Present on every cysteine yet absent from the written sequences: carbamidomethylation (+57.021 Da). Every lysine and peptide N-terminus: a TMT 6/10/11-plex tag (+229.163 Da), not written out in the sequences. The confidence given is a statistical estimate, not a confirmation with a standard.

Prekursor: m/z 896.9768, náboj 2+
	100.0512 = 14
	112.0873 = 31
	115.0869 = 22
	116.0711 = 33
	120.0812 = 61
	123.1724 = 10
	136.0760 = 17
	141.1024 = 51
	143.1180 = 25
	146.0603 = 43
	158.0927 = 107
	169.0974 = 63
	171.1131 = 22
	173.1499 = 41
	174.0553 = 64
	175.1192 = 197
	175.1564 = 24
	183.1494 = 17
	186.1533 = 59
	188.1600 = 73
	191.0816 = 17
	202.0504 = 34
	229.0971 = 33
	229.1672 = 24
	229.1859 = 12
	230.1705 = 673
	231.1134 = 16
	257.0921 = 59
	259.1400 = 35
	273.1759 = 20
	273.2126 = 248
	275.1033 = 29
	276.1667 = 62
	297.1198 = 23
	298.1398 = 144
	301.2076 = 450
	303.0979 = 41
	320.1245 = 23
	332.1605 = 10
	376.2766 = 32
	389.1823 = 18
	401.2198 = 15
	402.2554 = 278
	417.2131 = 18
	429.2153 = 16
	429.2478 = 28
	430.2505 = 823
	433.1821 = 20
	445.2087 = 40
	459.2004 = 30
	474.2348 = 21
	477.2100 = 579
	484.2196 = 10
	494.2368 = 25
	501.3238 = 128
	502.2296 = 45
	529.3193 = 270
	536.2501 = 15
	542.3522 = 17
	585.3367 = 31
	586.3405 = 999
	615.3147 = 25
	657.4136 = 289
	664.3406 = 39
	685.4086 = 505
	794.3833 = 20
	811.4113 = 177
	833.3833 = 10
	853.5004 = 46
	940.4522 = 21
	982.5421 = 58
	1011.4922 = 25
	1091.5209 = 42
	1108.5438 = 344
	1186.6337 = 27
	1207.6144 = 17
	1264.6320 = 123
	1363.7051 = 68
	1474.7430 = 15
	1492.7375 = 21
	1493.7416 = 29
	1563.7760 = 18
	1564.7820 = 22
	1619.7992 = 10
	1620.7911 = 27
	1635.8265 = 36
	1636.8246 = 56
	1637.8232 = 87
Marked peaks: 175.1192 is y1 +R, 276.1667 is y2 +T, 494.2368 is y3 +W(+31.99), 664.3406 is y5 +GI, 811.4113 is y6 +F, 940.4522 is y7 +E, 1011.4922 is y8 +A, 1108.5438 is y9 +P, 1207.6144 is y10 +V, 1264.6320 is y11 +G, 1363.7051 is y12 +V, 1492.7375 is y13 +E, 301.2076 is b1 +A, 430.2505 is b2 +E, 529.3193 is b3 +V, 586.3405 is b4 +G, 685.4086 is b5 +V, 853.5004 is b7 +PA, 982.5421 is b8 +E, 1186.6337 is b10 +FG, 158.0927 is y1-NH3, 259.1400 is y2-NH3, 477.2100 is y3-NH3, 794.3833 is y6-NH3, 1091.5209 is y9-NH3, 1474.7430 is y13-H2O, 273.2126 is a1, 402.2554 is a2, 501.3238 is a3, 657.4136 is a5, 141.1024 is internal-PA-CO, 143.1180 is internal-GI-CO, 169.0974 is internal-PA, 171.1131 is internal-GI, 298.1398 is internal-PAE, 320.1245 is internal-W(+31.99)T, 332.1605 is internal-IW(+31.99), 389.1823 is internal-GIW(+31.99), 445.2087 is internal-PAEF, 502.2296 is internal-PAEFG, 536.2501 is internal-FGIW(+31.99), 615.3147 is internal-PAEFGI, 112.0873 is immonium R-NH3, 120.0812 is immonium F, 230.1705 is tag ion, 1493.7416 is y13 M+1
Candidate: AEVGVPAEFGIW(+31.99)TR (90%)
PTMs: dioxidation on W12
Calculated mass: 1791.9358 Da
Error: +1.8 ppm
Protein: Filamin-A (Flna, Q8BTM8)
Neutral mass: 1791.939 Da

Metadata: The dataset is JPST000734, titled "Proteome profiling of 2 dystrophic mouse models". The sample comes from Mus musculus. Recorded for this sample: strain: C57BL/6 background; material: tibialis anterior muscle; health: mixed: healthy and Duchenne muscular dystrophy models; time: 16 weeks of age; multiplexed genotypes: wild type, mdx, mdx52 (3 mice each); fraction: IEF fraction 47. The digesting enzyme was trypsin. Setup: Q Exactive, HCD.